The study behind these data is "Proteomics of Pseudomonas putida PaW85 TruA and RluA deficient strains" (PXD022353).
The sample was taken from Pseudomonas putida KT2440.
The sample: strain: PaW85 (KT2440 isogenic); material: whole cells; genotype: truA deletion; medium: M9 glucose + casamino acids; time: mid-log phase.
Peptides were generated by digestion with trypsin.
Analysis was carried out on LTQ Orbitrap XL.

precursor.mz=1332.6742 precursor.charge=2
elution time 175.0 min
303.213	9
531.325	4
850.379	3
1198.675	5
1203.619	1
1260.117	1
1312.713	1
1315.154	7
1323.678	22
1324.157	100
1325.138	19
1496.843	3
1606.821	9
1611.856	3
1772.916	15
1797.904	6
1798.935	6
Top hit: QMGATHAAVADDLANPASAILDIDRK (highly likely)
Elemental formula: C112H186N34O39S
Calculated mass: 2663.3337 Da
Mass error: +0.1 ppm
Share of listed intensity explained: 74%
Neutral mass: 2663.334 Da
Fragment annotation:
  303.213 y2
  531.325 y4
  850.379 b9-NH3
  1198.675 y11
  1260.117 y25-NH3^2
  1312.713 y12
  1323.678 parent-H2O^2
  1324.157 parent-NH3^2
  1496.843 y14
  1611.856 y15
  1797.904 y17